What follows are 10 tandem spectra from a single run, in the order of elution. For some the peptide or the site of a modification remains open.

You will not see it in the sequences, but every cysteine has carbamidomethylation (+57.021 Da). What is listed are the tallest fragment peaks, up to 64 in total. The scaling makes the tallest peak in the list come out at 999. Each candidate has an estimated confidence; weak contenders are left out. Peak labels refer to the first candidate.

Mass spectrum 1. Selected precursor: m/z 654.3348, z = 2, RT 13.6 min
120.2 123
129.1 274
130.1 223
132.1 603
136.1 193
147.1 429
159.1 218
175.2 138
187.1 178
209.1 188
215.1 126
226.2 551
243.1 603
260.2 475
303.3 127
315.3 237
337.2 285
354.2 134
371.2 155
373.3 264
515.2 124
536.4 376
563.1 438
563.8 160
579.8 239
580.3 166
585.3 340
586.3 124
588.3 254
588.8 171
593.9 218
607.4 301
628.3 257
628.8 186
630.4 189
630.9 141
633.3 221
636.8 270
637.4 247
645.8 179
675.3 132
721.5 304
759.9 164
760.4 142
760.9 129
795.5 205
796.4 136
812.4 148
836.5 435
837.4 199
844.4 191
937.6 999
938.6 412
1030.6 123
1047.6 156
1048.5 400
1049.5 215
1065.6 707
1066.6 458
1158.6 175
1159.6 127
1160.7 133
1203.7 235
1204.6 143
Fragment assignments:
- y1, 147.1
- y2, 260.2
- y3, 373.3
- y4, 536.4
- y5, 607.4
- y6, 721.5
- y7, 836.5
- y8, 937.6
- y9, 1065.6
- b2, 243.1
- b3, 371.2
- b9, 1048.5
- y1-H2O, 129.1
- y9-H2O, 1047.6
- b2-NH3, 226.2
- b3-NH3, 354.2
- b9-H2O, 1030.6
- a2, 215.1
- Imm-Y, 136.1
- y7 isotope, 837.4
- y8 isotope, 938.6
- b9 isotope, 1049.5
- y9 isotope, 1066.6
Peptide matches:
1. NQQTDNAYLIK | near certain, 99%
Molecular formula: C56H90N16O20 | Calculated mass: 1306.6517 Da | Intensity explained: 50%

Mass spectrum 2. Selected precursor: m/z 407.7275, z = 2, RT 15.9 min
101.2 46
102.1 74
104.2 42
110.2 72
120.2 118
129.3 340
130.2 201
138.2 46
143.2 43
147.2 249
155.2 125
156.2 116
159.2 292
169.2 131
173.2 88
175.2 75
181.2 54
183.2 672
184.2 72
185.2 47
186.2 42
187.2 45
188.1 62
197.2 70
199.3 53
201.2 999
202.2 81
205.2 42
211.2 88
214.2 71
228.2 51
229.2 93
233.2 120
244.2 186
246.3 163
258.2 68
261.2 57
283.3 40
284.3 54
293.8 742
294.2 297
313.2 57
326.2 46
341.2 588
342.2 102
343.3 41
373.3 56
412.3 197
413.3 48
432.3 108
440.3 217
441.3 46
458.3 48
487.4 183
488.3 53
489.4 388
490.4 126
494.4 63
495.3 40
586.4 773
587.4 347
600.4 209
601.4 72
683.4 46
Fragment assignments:
- y1, 147.2
- y2, 294.2
- y1-H2O, 129.3
- b2-H2O, 258.2
- a1, 101.2
- Imm-F, 120.2
Peptide matches:
1. KFASSFK | toss-up, 50%
2. something unlisted | toss-up, 50%

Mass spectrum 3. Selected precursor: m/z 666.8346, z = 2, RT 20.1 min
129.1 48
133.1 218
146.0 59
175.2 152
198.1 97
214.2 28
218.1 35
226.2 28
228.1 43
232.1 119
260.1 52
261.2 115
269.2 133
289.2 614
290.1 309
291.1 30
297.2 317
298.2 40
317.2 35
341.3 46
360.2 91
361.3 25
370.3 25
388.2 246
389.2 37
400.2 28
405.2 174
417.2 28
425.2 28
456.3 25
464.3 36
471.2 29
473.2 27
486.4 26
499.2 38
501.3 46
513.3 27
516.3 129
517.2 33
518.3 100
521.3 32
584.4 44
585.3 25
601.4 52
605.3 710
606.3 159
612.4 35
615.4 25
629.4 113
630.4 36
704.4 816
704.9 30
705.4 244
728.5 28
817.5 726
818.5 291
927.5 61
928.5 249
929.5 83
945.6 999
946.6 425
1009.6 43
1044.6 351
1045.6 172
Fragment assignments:
- y1, 175.2
- y3, 405.2
- y4, 518.3
- y5, 605.3
- y6, 704.4
- y7, 817.5
- y8, 945.6
- y9, 1044.6
- b2, 129.1
- b3, 289.2
- b4, 388.2
- b5, 516.3
- b6, 629.4
- b7, 728.5
- b9, 928.5
- y4-NH3, 501.3
- y8-H2O, 927.5
- b4-H2O, 370.3
- b5-NH3, 499.2
- b6-NH3, 612.4
- a3, 261.2
- a4, 360.2
- a6, 601.4
- b4 isotope, 389.2
- b5 isotope, 517.2
- y5 isotope, 606.3
- b6 isotope, 630.4
- y7 isotope, 818.5
- b9 isotope, 929.5
- y8 isotope, 946.6
- y9 isotope, 1045.6
Peptide matches:
1. AGCVQIVSIDDR | near certain, 99%
Molecular formula: C54H93N17O20S | Calculated mass: 1331.6503 Da | Intensity explained: 76%

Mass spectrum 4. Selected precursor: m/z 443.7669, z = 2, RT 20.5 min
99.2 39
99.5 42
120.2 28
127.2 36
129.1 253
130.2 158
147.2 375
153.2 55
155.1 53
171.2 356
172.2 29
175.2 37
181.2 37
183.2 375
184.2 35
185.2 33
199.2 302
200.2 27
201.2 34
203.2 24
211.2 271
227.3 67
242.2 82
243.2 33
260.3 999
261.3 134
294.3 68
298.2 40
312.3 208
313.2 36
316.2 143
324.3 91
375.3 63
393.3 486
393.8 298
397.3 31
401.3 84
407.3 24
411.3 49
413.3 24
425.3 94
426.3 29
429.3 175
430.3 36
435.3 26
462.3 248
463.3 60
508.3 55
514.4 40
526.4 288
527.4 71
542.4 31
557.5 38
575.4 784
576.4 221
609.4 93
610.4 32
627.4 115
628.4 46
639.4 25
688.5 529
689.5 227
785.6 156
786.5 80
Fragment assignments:
- y1, 147.2
- y2, 260.3
- y3, 375.3
- y4, 462.3
- y5, 575.4
- y6, 688.5
- y7, 785.6
- y7²⁺, 393.3
- b2, 199.2
- b3, 312.3
- b4, 425.3
- b6, 627.4
- y1-H2O, 129.1
- y2-H2O, 242.2
- y5-H2O, 557.5
- b2-H2O, 181.2
- b3-H2O, 294.3
- b4-H2O, 407.3
- b6-H2O, 609.4
- a2, 171.2
- a4, 397.3
- b4 isotope, 426.3
- y4 isotope, 463.3
- y5 isotope, 576.4
- b6-H2O isotope, 610.4
- b6 isotope, 628.4
- y6 isotope, 689.5
- y7 isotope, 786.5
Peptide matches:
1. TPILSDIK | near certain, 99%
Molecular formula: C40H71N9O13 | Calculated mass: 885.5171 Da | Intensity explained: 67%

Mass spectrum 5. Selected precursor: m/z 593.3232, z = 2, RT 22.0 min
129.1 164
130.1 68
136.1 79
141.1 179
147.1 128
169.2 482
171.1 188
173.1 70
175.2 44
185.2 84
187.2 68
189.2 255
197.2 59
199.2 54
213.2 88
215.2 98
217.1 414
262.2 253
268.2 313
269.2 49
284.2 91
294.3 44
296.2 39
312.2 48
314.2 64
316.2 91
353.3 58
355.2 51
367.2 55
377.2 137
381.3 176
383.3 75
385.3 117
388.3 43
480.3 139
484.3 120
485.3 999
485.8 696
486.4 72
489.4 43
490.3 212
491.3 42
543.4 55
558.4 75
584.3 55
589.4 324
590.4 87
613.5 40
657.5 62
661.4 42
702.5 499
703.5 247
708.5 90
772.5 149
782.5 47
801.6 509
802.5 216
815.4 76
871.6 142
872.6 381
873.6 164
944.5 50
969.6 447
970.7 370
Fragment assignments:
- y1, 147.1
- y2, 262.2
- y3, 377.2
- y4, 490.3
- y5, 589.4
- y6, 702.5
- y7, 801.6
- y8, 872.6
- y9, 969.6
- y9²⁺, 485.3
- b2, 217.1
- b3, 314.2
- b4, 385.3
- b5, 484.3
- y1-H2O, 129.1
- b2-H2O, 199.2
- b3-H2O, 296.2
- b4-H2O, 367.2
- a2, 189.2
- precursor-H2O²⁺, 584.3
- y4 isotope, 491.3
- y5 isotope, 590.4
- y6 isotope, 703.5
- y7 isotope, 802.5
- y8 isotope, 873.6
Peptide matches:
1. TDPAVIVIDDK | near certain, 99%
Molecular formula: C52H88N12O19 | Calculated mass: 1184.6289 Da | Intensity explained: 56%

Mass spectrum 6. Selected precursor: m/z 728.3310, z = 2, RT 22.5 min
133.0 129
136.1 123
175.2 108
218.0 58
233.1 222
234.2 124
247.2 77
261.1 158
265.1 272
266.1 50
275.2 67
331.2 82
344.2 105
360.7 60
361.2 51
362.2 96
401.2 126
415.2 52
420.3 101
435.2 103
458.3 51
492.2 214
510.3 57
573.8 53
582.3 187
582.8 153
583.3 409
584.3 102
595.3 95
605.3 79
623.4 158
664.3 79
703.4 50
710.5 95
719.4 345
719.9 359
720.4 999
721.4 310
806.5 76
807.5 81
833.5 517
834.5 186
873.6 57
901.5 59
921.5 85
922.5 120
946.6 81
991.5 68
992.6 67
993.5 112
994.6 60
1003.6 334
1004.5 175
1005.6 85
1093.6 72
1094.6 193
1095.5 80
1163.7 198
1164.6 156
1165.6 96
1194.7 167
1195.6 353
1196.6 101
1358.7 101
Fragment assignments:
- y1, 175.2
- y3, 420.3
- y4, 583.3
- y5, 720.4
- y5²⁺, 360.7
- y6, 833.5
- y7, 946.6
- y8, 1003.6
- y9, 1163.7
- y9²⁺, 582.3
- b4, 510.3
- b5, 623.4
- b7, 873.6
- y5-NH3, 703.4
- b2-H2O, 275.2
- b3-H2O, 435.2
- b4-H2O, 492.2
- b5-H2O, 605.3
- a2, 265.1
- a5, 595.3
- precursor-H2O²⁺, 719.4
- Imm-Y, 136.1
- y4 isotope, 584.3
- y5 isotope, 721.4
- y6 isotope, 834.5
- y8 isotope, 1004.5
- y9 isotope, 1164.6
Peptide matches:
1. EYCGLIHYNMR | near certain, 99%
Molecular formula: C63H94N18O18S2 | Calculated mass: 1454.6435 Da | Intensity explained: 58%

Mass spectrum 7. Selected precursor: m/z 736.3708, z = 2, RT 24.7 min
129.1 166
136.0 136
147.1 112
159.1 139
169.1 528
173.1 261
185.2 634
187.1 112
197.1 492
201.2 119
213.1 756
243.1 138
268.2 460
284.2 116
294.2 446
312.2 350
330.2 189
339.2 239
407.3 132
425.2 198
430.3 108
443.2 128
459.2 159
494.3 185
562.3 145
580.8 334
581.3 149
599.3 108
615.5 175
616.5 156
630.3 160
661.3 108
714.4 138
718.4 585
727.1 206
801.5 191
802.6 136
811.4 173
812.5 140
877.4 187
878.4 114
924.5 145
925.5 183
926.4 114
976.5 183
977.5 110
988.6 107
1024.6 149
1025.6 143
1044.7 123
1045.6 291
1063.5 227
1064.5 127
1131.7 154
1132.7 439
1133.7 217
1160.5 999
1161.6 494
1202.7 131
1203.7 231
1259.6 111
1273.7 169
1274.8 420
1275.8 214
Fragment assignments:
- y1, 147.1
- y5, 599.3
- y6, 714.4
- y7, 877.4
- y8, 976.5
- y9, 1063.5
- y10, 1160.5
- y10²⁺, 580.8
- y11, 1259.6
- y11²⁺, 630.3
- b2, 213.1
- b3, 312.2
- b9, 988.6
- y1-H2O, 129.1
- b3-H2O, 294.2
- a2, 185.2
- a3, 284.2
- Imm-Y, 136.0
- y7 isotope, 878.4
- y8 isotope, 977.5
- y9 isotope, 1064.5
- y10 isotope, 1161.6
Peptide matches:
1. VIVPSVYDDYSSK | near certain, 99%
Molecular formula: C67H102N14O23 | Calculated mass: 1470.7242 Da | Intensity explained: 41%

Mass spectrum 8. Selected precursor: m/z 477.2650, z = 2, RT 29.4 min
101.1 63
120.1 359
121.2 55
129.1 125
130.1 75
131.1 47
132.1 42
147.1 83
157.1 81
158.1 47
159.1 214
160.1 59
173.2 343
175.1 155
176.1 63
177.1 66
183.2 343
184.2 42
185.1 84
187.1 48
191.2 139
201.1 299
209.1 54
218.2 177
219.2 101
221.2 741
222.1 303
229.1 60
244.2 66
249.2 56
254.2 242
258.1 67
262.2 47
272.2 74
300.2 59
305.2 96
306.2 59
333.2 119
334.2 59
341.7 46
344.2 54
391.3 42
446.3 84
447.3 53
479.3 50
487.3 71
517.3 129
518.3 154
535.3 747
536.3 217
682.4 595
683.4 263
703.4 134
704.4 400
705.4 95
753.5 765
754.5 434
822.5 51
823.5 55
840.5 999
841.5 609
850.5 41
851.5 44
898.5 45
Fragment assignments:
- y1, 175.1
- y5, 535.3
- y6, 682.4
- y6²⁺, 341.7
- y7, 753.5
- y8, 840.5
- b2, 201.1
- b3, 272.2
- y1-H2O, 157.1
- y2-NH3, 305.2
- y5-H2O, 517.3
- y5-NH3, 518.3
- y8-H2O, 822.5
- y8-NH3, 823.5
- b2-H2O, 183.2
- b3-H2O, 254.2
- a2, 173.2
- a3, 244.2
- a4, 391.3
- Imm-F, 120.1
- y5 isotope, 536.3
- y6 isotope, 683.4
- y7 isotope, 754.5
- y8 isotope, 841.5
Peptide matches:
1. ISAFGGVFR | near certain, 99%
Molecular formula: C45H68N12O11 | Calculated mass: 952.5131 Da | Intensity explained: 63%

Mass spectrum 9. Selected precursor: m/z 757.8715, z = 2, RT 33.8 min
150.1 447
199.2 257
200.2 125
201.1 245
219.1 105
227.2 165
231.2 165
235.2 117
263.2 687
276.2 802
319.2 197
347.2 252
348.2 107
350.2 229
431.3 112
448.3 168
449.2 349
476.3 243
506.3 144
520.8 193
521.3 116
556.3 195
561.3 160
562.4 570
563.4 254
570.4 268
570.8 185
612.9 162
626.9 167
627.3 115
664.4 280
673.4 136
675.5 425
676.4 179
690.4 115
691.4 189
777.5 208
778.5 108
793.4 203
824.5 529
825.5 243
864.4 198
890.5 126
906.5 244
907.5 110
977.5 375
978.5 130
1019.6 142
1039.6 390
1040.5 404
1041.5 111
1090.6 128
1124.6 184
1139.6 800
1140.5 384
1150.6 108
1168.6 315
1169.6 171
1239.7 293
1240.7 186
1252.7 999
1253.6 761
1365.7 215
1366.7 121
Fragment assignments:
- y1, 150.1
- y2, 263.2
- y7, 824.5
- y9, 1039.6
- y10, 1168.6
- y11, 1239.7
- b3, 276.2
- b4, 347.2
- b5, 476.3
- b7, 691.4
- b10, 1040.5
- b11, 1139.6
- b11²⁺, 570.4
- b12, 1252.7
- b12²⁺, 626.9
- b13, 1365.7
- y10-H2O, 1150.6
- b7-H2O, 673.4
- a4, 319.2
- a5, 448.3
- y7 isotope, 825.5
- b10 isotope, 1041.5
- b11 isotope, 1140.5
- y10 isotope, 1169.6
- y11 isotope, 1240.7
- b12 isotope, 1253.6
- b13 isotope, 1366.7
Peptide matches:
1. AGFAESQPHDVLLM | near certain, 99%
Molecular formula: C67H103N17O21S | Calculated mass: 1513.7235 Da | Intensity explained: 57%

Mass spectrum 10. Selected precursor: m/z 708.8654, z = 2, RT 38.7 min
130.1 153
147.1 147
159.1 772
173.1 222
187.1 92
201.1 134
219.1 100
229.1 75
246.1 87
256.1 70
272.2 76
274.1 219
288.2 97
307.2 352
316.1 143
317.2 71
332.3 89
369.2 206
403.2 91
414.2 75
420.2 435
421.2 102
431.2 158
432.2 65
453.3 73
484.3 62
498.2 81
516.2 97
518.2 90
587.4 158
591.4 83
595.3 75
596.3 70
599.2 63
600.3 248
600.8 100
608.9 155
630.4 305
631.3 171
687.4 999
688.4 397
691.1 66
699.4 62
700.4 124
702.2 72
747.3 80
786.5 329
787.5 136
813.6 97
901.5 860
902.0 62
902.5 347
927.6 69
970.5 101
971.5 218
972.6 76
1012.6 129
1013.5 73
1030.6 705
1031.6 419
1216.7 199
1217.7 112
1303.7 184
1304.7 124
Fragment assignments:
- y1, 147.1
- y2, 307.2
- y3, 420.2
- y5, 630.4
- y6, 687.4
- y7, 786.5
- y8, 901.5
- y9, 1030.6
- y10, 1216.7
- y10²⁺, 608.9
- y11, 1303.7
- b2, 201.1
- b4, 516.2
- b5, 631.3
- y1-NH3, 130.1
- y3-NH3, 403.2
- y9-H2O, 1012.6
- b3-H2O, 369.2
- b4-H2O, 498.2
- a2, 173.1
- Imm-W, 159.1
- y3 isotope, 421.2
- y6 isotope, 688.4
- y9 isotope, 1031.6
- y10 isotope, 1217.7
- y11 isotope, 1304.7
Peptide matches:
1. LSWEDVGPILCK | near certain, 99%
Molecular formula: C64H101N15O19S | Calculated mass: 1415.7119 Da | Intensity explained: 66%

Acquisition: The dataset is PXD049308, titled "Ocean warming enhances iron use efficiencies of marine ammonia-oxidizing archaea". Organism of origin: Nitrosopumilus maritimus SCM1. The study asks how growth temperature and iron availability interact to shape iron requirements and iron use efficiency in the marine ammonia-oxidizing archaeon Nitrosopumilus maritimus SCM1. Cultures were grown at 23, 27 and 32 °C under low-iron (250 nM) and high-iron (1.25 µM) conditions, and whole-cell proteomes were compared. The sample: strain: SCM1; material: whole cells; medium: trace metal clean medium with 1 mM ammonia. The digest was prepared with trypsin. The measurements were made on Orbitrap Fusion. MS2 resolution: low (0.5 m/z tolerance).